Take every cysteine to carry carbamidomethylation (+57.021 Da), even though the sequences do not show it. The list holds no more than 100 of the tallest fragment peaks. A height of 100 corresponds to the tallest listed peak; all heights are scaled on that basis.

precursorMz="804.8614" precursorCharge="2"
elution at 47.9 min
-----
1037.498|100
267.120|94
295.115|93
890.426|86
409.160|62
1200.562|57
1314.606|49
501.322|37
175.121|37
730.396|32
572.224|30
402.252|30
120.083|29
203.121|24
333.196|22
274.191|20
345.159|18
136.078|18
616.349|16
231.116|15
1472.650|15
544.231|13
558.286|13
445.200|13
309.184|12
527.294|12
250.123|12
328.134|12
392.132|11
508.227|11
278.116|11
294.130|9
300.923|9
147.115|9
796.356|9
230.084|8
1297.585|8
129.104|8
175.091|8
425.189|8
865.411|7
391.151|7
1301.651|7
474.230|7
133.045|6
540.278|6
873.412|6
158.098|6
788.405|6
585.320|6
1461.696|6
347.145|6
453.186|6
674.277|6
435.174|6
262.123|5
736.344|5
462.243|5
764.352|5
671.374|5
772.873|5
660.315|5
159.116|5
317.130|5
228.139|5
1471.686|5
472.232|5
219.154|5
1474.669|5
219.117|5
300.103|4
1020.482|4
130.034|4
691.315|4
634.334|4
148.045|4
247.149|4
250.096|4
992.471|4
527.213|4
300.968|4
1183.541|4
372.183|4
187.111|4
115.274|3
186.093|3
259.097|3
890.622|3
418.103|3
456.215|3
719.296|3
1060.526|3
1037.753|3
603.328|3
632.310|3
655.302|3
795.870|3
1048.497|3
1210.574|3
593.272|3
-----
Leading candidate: M(+15.99)FNYFCNDVQVR
Posterior probability: 0.99
Not ruled out: -
Modified residues: oxidation on M1
Chemical formula: C70H101N19O21S2
Calculated monoisotopic mass: 1607.6861 Da
Explained intensity: 68%
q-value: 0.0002
Precursor neutral mass: 1607.708 Da
Peak annotations: 120.083: imm. F | 133.045: imm. C(cam) | 136.078: imm. Y | 175.121: y1 | 228.139: internal VQ | 231.116: b2-CH4SO | 250.123: internal NY-CO | 262.123: internal FN | 267.120: a2 | 274.191: y2 | 278.116: internal NY | 295.115: b2 | 345.159: b3-CH4SO | 391.151: b3-H2O | 392.132: b3-NH3 | 402.252: y3 | 409.160: b3 | 425.189: internal FNY | 501.322: y4 | 508.227: b4-CH4SO | 544.231: a4 | 572.224: b4 | 616.349: y5 | 719.296: b5 | 730.396: y6 | 890.426: y7 | 1037.498: y8 | 1183.541: y9-NH3 | 1200.562: y9 | 1297.585: y10-NH3 | 1314.606: y10

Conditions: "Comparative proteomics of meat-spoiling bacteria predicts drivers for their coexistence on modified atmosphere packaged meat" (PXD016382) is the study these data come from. For digestion, trypsin was used. These are HCD spectra acquired on Q Exactive HF-X.